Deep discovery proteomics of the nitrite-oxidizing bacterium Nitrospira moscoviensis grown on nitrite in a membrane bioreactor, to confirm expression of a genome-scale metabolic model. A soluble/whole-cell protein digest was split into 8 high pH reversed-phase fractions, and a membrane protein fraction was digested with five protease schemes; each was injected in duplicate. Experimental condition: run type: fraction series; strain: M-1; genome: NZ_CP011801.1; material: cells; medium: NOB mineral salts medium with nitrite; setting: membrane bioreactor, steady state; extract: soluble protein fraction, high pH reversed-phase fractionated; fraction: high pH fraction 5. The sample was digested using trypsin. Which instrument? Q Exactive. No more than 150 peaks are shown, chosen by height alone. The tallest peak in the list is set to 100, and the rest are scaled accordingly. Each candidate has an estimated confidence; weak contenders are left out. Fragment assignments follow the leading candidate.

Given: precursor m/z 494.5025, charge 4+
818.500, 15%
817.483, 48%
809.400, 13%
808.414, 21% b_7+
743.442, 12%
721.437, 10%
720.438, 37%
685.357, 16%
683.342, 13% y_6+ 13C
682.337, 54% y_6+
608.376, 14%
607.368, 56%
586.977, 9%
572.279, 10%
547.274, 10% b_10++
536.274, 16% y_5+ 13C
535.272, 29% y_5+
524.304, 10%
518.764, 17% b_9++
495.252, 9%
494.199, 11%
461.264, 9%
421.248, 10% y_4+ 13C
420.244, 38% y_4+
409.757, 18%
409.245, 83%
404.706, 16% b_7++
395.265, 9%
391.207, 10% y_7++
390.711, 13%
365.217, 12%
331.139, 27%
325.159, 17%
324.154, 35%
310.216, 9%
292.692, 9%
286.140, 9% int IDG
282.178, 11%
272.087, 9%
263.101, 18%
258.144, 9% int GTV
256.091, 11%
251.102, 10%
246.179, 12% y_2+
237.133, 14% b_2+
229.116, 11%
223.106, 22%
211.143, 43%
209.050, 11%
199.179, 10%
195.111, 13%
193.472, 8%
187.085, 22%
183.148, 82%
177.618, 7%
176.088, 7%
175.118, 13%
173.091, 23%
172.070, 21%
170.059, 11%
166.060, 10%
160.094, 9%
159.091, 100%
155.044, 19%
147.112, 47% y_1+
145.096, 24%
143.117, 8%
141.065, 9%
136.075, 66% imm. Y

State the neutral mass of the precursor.
Computed: 1973.981 Da. Method: (m/z − 1.00728) × 4.

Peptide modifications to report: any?
Modifications to report: none.

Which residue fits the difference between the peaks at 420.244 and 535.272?
The peaks are 115.028 apart, matching aspartate (D) with residue mass 115.027.

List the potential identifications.
- VHYHGTLIDGTVFDSSVK (very high, 99%)

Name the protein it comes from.
Peptidyl-prolyl cis-trans isomerase (fkpA, A0A0K2GB55), residues 142 to 159.

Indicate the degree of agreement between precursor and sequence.
Theory gives m/z 494.5034; the error is then -1.9 ppm.

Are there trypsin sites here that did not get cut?
No missed sites.